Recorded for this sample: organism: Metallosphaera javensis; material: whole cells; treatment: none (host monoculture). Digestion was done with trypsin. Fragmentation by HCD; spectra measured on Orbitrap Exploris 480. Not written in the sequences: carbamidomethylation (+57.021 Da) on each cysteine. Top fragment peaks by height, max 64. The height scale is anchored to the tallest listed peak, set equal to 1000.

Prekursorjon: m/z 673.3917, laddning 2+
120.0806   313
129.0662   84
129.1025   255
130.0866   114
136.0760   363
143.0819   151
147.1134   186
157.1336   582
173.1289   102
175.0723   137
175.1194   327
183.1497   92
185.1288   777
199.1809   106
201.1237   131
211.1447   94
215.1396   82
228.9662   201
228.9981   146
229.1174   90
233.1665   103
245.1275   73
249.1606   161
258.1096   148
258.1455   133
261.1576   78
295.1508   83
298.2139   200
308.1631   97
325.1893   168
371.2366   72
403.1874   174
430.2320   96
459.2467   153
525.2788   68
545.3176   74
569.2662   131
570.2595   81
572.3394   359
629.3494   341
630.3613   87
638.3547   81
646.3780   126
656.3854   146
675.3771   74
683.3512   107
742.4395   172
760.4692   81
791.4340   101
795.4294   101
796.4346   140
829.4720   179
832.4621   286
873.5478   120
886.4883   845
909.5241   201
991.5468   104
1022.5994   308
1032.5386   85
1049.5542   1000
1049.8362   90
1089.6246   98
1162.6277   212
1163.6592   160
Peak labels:
175.12	y1 +R
569.27	y4 +PCH
795.43	y6 +LI
325.19	b3 +NPI
295.15	y2-NH3
308.16	b3-NH3
Peptide: NPILLLIPCHR
Confidence: less likely, 30%
Lower-ranked matches: NPILLIIPCHR (less likely, 30%)
Precursor neutral mass: 1344.769 Da